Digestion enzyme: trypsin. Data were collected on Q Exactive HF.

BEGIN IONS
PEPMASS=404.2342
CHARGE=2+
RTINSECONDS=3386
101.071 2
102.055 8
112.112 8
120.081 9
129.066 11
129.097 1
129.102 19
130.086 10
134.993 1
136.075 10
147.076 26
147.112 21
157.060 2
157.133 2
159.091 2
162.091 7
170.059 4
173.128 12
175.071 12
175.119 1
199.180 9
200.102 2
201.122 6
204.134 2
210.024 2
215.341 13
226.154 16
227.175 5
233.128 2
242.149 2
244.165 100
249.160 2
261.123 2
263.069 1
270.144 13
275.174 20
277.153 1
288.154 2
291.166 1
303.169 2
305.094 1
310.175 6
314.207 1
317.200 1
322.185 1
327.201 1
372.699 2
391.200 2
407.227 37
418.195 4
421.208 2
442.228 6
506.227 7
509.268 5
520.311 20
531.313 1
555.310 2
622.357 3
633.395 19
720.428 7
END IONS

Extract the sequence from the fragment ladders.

The precursor has m/z 404.2342 and charge 2+, which gives a neutral mass of 806.454 Da.

Reading the y ions from the C-terminus, with water plus a proton (19.018) as the start:
y1 147.112: +128.094 = K
y2 244.165: +97.053 = P
y3 407.227: +163.062 = Y
y4 520.311: +113.084 = L/I
y5 633.395: +113.084 = L/I
y6 720.428: +87.033 = S
From the last y ion up to MH+: 87.03 = S

b series, read from the N-terminus, starting from a proton (1.007):
b2 175.071: +174.064 = possibly S + S
b3 288.154: +113.083 = L/I

The matched peptide reads SSIIYPK and has a calculated mass of 806.454 Da. The steps do not tell L from I, so the letters chosen there are not shown by the ladders.

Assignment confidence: 99%
Peak identities:
| m/z | ion |
|---|---|
| 129.102 | y1-H2O |
| 130.086 | y1-NH3 |
| 136.075 | immonium Y |
| 147.076 | a2 |
| 147.112 | y1 |
| 157.060 | b2-H2O |
| 173.128 | SI-CO internal |
| 175.071 | b2 |
| 199.180 | II-CO internal |
| 201.122 | SI internal |
| 226.154 | y2-H2O |
| 227.175 | II internal |
| 233.128 | YP-CO internal |
| 244.165 | y2 |
| 249.160 | IY-CO internal |
| 261.123 | YP internal |
| 270.144 | b3-H2O |
| 277.153 | IY internal |
| 288.154 | b3 |
| 314.207 | SII internal |
| 317.200 | y5^2+ |
| 407.227 | y3 |
| 520.311 | y4 |
| 633.395 | y5 |
| 720.428 | y6 |